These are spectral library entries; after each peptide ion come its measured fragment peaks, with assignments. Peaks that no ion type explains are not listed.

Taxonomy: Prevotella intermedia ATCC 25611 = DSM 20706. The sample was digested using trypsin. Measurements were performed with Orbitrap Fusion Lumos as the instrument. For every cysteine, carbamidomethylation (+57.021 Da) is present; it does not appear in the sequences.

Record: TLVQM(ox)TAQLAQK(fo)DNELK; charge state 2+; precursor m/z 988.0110
129.102 = 331 = y1-H2O
147.113 = 345 = y1
187.144 = 576 = a2
215.139 = 972 = b2
260.198 = 329 = y2
503.283 = 228 = y4
618.308 = 310 = y5
774.397 = 244 = y6
902.461 = 350 = y7
955.474 = 336 = y8-H2O
973.495 = 999 = y8
1086.579 = 748 = y9
1197.611 = 246 = y10-NH3
1214.651 = 322 = y10
1285.667 = 615 = y11
1386.706 = 588 = y12
1533.750 = 314 = y13
Confidence in the match: 0.90